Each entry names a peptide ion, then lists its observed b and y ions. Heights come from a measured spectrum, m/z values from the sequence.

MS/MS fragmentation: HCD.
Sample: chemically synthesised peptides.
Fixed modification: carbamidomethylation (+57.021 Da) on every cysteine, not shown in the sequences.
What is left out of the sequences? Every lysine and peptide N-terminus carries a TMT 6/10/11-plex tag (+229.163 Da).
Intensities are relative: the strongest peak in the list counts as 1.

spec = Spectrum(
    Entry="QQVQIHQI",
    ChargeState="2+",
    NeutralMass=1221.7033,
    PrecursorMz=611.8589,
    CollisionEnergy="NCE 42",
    ms2=[(132.102,0.030,"y1"),(260.160,0.030,"y2"),(358.229,0.190,"b1"),(397.219,0.090,"y3"),(482.282,0.030,"b6^2"),(486.287,0.480,"b2"),(546.312,0.010,"b7^2"),(585.356,0.500,"b3"),(713.414,1.000,"b4"),(826.498,0.300,"b5"),(963.557,0.010,"b6")]
)

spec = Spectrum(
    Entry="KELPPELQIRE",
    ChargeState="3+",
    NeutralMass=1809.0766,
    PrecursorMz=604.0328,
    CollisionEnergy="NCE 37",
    ms2=[(148.060,0.010,"y1"),(294.218,0.080,"b1^2"),(304.162,0.030,"y2"),(358.739,1.000,"b2^2"),(415.281,0.400,"b3^2"),(417.246,0.030,"y3"),(442.745,0.040,"y7^2"),(463.807,0.110,"b4^2"),(491.272,0.080,"y8^2"),(512.334,0.010,"b5^2"),(545.304,0.030,"y4"),(576.855,0.230,"b6^2"),(587.428,0.040,"b1"),(633.397,0.070,"b7^2"),(658.388,0.120,"y5"),(697.426,0.050,"b8^2"),(716.471,0.130,"b2"),(753.968,0.020,"b9^2"),(787.431,0.050,"y6"),(829.555,0.080,"b3"),(884.484,0.200,"y7"),(981.536,0.270,"y8"),(1094.620,0.040,"y9"),(1223.663,0.020,"y10")]
)

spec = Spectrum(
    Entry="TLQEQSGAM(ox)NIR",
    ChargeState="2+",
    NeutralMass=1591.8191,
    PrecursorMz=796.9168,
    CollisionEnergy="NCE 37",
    ms2=[(175.119,0.720,"y1"),(288.203,0.150,"y2"),(331.218,1.000,"b1"),(402.246,0.220,"y3"),(444.302,0.570,"b2"),(572.361,0.600,"b3"),(677.340,0.030,"y6"),(701.403,0.670,"b4"),(829.462,0.620,"b5"),(892.431,0.060,"y8"),(916.494,0.220,"b6"),(973.515,0.270,"b7"),(1021.473,0.050,"y9"),(1044.552,0.380,"b8"),(1149.532,0.060,"y10"),(1191.588,0.040,"b9"),(1262.616,0.040,"y11"),(1305.631,0.040,"b10"),(1418.715,0.030,"b11")]
)

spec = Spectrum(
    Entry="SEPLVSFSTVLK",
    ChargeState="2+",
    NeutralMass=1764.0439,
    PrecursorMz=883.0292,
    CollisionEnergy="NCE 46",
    ms2=[(317.202,0.830,"b1"),(376.276,0.590,"y1"),(446.245,1.000,"b2"),(489.360,0.370,"y2"),(543.298,0.500,"b3"),(588.428,0.100,"y3"),(656.382,0.630,"b4"),(689.476,0.070,"y4"),(755.450,0.260,"b5"),(776.508,0.080,"y5"),(842.482,0.140,"b6"),(923.576,0.030,"y6"),(989.551,0.030,"b7"),(1010.608,0.060,"y7"),(1076.583,0.030,"b8"),(1109.677,0.010,"y8"),(1177.630,0.010,"b9")]
)

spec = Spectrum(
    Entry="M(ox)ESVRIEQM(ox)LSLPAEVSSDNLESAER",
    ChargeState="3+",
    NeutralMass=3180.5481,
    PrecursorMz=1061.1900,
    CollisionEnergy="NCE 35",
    ms2=[(175.119,0.274,"y1"),(304.162,0.016,"y2"),(375.199,0.032,"y3"),(377.206,0.016,"b1"),(424.729,0.032,"b5^2"),(462.231,0.274,"y4"),(506.248,0.016,"b2"),(545.792,0.065,"b7^2"),(591.273,0.065,"y5"),(593.280,0.016,"b3"),(609.821,0.032,"b8^2"),(683.339,0.048,"b9^2"),(704.357,0.081,"y6"),(739.881,0.065,"b10^2"),(752.350,0.210,"y14^2"),(783.397,0.242,"b11^2"),(818.400,0.581,"y7"),(839.939,0.177,"b12^2"),(848.450,0.016,"b5"),(923.984,0.032,"b14^2"),(933.427,0.113,"y8"),(961.534,0.016,"b6"),(988.505,0.065,"b15^2"),(1020.459,0.258,"y9"),(1107.491,0.661,"y10"),(1182.585,0.032,"b19^2"),(1206.560,0.371,"y11"),(1295.145,0.032,"y23^2"),(1335.602,0.210,"y12"),(1338.661,0.032,"y24^2"),(1404.186,0.032,"b23^2"),(1406.639,0.161,"y13"),(1503.692,1.000,"y14"),(1616.776,0.097,"y15"),(1703.808,0.081,"y16")]
)

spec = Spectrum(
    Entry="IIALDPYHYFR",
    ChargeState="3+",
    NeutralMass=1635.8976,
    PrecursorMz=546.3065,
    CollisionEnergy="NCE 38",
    ms2=[(175.119,0.180,"y1"),(311.658,0.520,"y4^2"),(322.187,0.130,"y2"),(343.254,0.350,"b1"),(393.190,0.140,"y5^2"),(441.716,0.420,"y6^2"),(456.338,0.410,"b2"),(485.251,0.500,"y3"),(499.230,0.030,"y7^2"),(527.375,0.830,"b3"),(576.834,0.010,"b8^2"),(622.310,0.800,"y4"),(640.460,0.220,"b4"),(755.486,1.000,"b5"),(785.373,0.350,"y5"),(852.539,0.020,"b6"),(882.426,0.370,"y6"),(997.453,0.030,"y7"),(1015.603,0.050,"b7"),(1110.537,0.010,"y8"),(1181.574,0.010,"y9")]
)

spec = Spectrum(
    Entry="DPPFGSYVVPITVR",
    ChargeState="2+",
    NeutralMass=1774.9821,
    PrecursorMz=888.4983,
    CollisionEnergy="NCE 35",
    ms2=[(175.119,0.170,"y1"),(274.187,0.010,"y2"),(345.197,1.000,"b1"),(375.235,0.020,"y3"),(442.250,0.080,"b2"),(539.303,0.010,"b3"),(585.372,0.150,"y5"),(667.877,0.040,"y12^2"),(684.440,0.060,"y6"),(686.371,0.030,"b4"),(716.403,0.510,"y13^2"),(743.393,0.020,"b5"),(783.509,0.050,"y7"),(830.425,0.040,"b6"),(946.572,0.040,"y8"),(993.488,0.070,"b7"),(1033.604,0.030,"y9"),(1090.625,0.110,"y10"),(1092.556,0.090,"b8"),(1191.625,0.090,"b9"),(1237.694,0.070,"y11"),(1334.747,0.100,"y12"),(1401.762,0.010,"b11"),(1431.799,0.590,"y13")]
)

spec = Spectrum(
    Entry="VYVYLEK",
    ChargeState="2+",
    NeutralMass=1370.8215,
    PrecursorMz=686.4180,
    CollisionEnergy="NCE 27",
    ms2=[(329.239,1.000,"b1"),(376.276,0.520,"y1"),(492.302,0.510,"b2"),(505.318,0.290,"y2"),(591.370,0.600,"b3"),(618.402,0.310,"y3"),(754.434,0.280,"b4"),(781.466,0.560,"y4"),(867.518,0.200,"b5"),(880.534,0.250,"y5"),(996.560,0.220,"b6"),(1043.597,0.640,"y6")]
)